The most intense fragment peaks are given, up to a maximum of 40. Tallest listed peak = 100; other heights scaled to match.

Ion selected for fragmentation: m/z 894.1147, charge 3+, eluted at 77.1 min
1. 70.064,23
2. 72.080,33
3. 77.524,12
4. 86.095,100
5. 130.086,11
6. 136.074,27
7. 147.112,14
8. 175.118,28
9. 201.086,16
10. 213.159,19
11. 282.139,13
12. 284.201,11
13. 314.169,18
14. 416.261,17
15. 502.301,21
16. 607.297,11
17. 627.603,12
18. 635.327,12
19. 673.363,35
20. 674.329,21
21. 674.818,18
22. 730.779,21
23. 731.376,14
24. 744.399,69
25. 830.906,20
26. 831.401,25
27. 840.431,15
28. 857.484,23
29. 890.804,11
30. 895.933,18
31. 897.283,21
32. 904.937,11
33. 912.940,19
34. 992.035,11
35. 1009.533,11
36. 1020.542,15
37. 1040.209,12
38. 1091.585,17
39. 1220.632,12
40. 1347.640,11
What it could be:
1. VLATADYTSPEQAIEAYLAEQGIAR: 90%
Theoretical neutral mass: 2679.3392 Da; Matched intensity: 56%; Bond coverage: 10 of 24; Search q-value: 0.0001; Source protein: Glucokinase (glk, A0ABR6V5D3); Residues: 29-53; Measured neutral mass: 2679.322 Da
Assignments: 70.064: imm(P); 72.080: imm(V); 86.095: imm(L/I); 136.074: imm(Y); 175.118: y1; 201.086: internal EA; 213.159: b2; 314.169: internal AIE; 416.261: y4; 673.363: y6; 744.399: y7; 857.484: y8; 1020.542: y9; 1091.585: y10; 1220.632: y11; 1347.640: b13

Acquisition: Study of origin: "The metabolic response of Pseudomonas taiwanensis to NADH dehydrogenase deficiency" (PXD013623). Sample origin: Pseudomonas taiwanensis. The study tests whether the three respiratory-chain NADH dehydrogenases of the obligate aerobe Pseudomonas taiwanensis are essential, and how knocking out their genes affects physiology and metabolism. Proteomes of wild type and knockout strains were sampled at early, mid and late exponential growth. Cells sampled at OD600 0.5, 2.5 and after glucose depletion; proteins extracted from biomass and prepared for shotgun proteomics by a published protocol; LC-MS on an Agilent 6550 iFunnel Q-TOF. Proteins were subjected to digestion with trypsin. The experiment used 6550 iFunnel Q-TOF LC/MS as its mass spectrometer.